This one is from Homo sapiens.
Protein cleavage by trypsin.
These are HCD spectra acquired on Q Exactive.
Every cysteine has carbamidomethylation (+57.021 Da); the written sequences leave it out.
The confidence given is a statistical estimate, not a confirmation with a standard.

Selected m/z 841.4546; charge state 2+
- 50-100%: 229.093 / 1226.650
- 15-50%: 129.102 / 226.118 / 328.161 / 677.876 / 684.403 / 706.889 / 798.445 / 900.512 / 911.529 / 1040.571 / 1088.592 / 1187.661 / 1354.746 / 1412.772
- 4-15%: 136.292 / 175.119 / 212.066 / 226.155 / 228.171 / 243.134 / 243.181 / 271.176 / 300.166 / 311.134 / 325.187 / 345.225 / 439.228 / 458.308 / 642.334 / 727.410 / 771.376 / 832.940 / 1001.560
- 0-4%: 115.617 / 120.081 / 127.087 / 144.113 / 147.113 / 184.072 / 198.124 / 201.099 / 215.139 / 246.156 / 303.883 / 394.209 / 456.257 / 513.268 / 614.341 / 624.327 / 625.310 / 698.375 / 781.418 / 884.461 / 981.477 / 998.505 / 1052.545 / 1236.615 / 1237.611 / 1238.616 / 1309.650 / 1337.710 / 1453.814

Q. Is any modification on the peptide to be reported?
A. None to report.

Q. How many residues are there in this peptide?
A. Peptide length = 14 residues.

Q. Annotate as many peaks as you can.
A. 175.119 y1; 246.156 y2; 345.225 y3; 458.308 y4; 684.403 y6; 798.445 y7; 911.529 y8; 1040.571 y9; 1226.650 y10; 1354.746 y11; 677.876 y11++; 1453.814 y12; 727.410 y12++; 229.093 b2; 328.161 b3; 456.257 b4; 642.334 b5; 771.376 b6; 884.461 b7; 998.505 b8; 781.418 y7-NH3; 212.066 b2-NH3; 311.134 b3-NH3; 439.228 b4-NH3; 624.327 b5-H2O; 625.310 b5-NH3; 981.477 b8-NH3; 201.099 a2; 300.166 a3; 614.341 a5; 832.940 prec-NH3++; 215.139 internal EL-CO; 228.171 internal VK; 243.134 internal EL; 325.187 internal LNP

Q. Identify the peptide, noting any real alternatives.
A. NNVKWELNPEIVAR (almost certain)

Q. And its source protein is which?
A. Large ribosomal subunit protein bL9m (MRPL9, Q9BYD2), residues 178 to 191.

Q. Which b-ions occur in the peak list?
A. b2, b3, b4, b5, b6, b7 and b8.